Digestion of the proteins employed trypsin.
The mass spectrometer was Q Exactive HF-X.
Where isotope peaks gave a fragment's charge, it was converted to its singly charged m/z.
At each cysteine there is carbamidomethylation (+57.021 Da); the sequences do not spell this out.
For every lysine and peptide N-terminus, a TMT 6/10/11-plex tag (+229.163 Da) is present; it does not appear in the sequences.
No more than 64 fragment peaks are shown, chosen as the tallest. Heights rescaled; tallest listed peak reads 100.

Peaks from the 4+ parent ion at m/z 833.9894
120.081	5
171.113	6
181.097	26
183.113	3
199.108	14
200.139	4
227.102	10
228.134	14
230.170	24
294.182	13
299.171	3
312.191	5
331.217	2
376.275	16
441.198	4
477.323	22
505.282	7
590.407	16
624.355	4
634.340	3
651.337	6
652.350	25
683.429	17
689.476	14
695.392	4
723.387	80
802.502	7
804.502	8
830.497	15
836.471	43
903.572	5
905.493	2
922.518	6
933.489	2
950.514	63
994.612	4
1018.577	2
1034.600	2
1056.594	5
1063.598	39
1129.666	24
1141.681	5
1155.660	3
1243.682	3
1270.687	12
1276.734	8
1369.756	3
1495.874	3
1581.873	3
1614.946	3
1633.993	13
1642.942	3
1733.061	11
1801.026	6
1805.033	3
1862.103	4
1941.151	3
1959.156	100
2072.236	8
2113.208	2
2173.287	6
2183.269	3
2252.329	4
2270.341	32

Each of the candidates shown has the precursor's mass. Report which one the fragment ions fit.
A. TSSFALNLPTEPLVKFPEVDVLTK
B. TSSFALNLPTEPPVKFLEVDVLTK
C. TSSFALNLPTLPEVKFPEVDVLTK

TSSFALNLPTLPEVKFPEVDVLTK, listed as C.

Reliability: 99%
Peak labels:
y1+: 376.28
y2+: 477.32
y3+: 590.41
y4+: 689.48
y5+: 804.50
y6+: 903.57
y8+: 1129.67
y9+: 1276.73
y10+: 1633.99
y11+: 1733.06
y12+: 1862.10
y13+: 1959.16
y14+: 2072.24
y15+: 2173.29
y16+: 2270.34
b1+: 331.22
b3+: 505.28
b4+: 652.35
b5+: 723.39
b6+: 836.47
b7+: 950.51
b8+: 1063.60
y13-H2O+: 1941.15
y16-H2O+: 2252.33
b4-H2O+: 634.34
b7-NH3+: 933.49
b10-H2O+: 1243.68
a4+: 624.36
a5+: 695.39
a7+: 922.52
internal PT-CO: 171.11
internal PT-H2O: 181.10
internal PT: 199.11
internal LN-CO: 200.14
internal PE: 227.10
internal LN: 228.13
internal LPT-H2O: 294.18
internal ALN: 299.17
internal LPT: 312.19
internal PEVD: 441.20
internal PEVK: 683.43
internal PEVKF: 830.50
immonium F: 120.08
cleaved tag: 230.17